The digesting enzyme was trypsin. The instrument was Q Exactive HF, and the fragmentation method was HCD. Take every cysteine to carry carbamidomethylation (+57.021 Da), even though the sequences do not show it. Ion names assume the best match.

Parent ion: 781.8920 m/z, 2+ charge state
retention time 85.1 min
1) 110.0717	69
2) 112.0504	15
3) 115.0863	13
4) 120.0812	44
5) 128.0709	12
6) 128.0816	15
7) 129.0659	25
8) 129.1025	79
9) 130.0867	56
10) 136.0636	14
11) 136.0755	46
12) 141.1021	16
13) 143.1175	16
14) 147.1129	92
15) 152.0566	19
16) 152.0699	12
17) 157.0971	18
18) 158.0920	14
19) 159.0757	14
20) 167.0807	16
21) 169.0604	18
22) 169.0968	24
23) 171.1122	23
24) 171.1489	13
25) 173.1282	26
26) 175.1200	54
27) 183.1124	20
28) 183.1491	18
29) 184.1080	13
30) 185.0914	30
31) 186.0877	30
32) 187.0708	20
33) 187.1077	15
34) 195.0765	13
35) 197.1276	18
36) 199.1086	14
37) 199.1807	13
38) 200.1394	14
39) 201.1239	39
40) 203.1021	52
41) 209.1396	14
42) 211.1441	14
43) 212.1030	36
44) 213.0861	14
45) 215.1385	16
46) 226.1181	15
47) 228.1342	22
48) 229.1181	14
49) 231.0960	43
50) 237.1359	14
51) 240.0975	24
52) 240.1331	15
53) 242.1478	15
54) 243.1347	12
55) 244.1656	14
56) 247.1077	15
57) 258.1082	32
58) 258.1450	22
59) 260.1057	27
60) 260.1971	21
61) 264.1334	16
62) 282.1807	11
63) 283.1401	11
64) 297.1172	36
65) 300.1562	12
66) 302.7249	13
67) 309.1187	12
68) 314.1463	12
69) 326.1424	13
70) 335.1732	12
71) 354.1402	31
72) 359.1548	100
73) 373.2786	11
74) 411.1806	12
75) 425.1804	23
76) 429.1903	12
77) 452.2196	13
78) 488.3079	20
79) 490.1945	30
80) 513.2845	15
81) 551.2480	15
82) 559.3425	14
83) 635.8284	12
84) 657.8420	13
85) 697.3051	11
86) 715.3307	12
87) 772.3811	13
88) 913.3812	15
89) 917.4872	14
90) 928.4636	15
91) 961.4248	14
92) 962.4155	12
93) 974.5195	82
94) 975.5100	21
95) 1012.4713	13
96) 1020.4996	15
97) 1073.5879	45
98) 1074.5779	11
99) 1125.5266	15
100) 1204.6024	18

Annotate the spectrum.
y1-H2O	129.10
y1-NH3	130.09
y1	147.11
a2	203.10
b2-H2O	213.09
b2	231.10
int(VGT-H2O)	240.13
int(VGT)	258.15
y2	260.20
int(ADL)	300.16
b3	359.15
y3	373.28
y4	488.31
b4	490.19
y5	559.34
y12-H2O++	657.84
y8	917.49
y9	974.52
y10	1073.59
y11	1204.60

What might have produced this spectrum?
TEQMVGTEQADLIK
Est. probability: 99%

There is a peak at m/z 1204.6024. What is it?
The ion y11 accounts for m/z 1204.6024: the last 11 residues (MVGTEQADLIK), charge 1+.

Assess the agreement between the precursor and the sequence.
Using the theoretical m/z of 781.8902, one obtains an error of +2.3 ppm.